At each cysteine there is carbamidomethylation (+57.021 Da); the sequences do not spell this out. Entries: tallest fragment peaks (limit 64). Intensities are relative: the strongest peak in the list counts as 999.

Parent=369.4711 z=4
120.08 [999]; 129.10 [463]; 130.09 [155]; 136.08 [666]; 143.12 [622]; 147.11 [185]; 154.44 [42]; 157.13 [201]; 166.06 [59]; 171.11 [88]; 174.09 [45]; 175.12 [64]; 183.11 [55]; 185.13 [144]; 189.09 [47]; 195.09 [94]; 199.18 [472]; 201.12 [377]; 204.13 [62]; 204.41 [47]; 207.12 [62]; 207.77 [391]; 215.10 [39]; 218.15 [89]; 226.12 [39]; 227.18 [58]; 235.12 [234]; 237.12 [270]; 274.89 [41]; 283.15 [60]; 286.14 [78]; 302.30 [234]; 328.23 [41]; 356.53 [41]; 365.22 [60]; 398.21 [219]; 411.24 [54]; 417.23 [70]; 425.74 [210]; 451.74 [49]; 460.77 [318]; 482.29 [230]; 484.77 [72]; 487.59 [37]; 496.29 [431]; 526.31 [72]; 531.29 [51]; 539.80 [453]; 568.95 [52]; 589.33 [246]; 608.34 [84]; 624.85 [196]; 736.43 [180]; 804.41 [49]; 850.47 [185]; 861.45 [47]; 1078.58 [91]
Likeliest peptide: IIAVDINKDKFAK, 0.99
Chemical formula: C68H115N17O19 | Calculated monoisotopic mass: 1473.8555 Da | Explained intensity: 61% | Measured neutral mass: 1473.855 Da
Ions assigned:
mz,ion
120.08,F immonium
143.12,int AV-CO
199.18,a2
129.10,y1-H2O
539.80,y9++
201.12,y2-NH3
589.33,y10++
482.29,y8++
425.74,y7++
157.13,int IA-CO
624.85,y11++
147.11,y1
850.47,y7
736.43,y6
130.09,y1-NH3
185.13,int IA
1078.58,y9
218.15,y2
171.11,int AV
608.34,y5
286.14,int AVD
417.23,y7-NH3++
365.22,y3
227.18,b2
183.11,y3++
531.29,y9-NH3++
215.10,int VD

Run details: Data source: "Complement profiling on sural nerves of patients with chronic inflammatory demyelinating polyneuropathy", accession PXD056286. Taxonomy: Homo sapiens. Sample conditions: material: sural nerve. Proteolysis: trypsin. The measurements used Q Exactive HF as the mass spectrometer and HCD for fragmentation.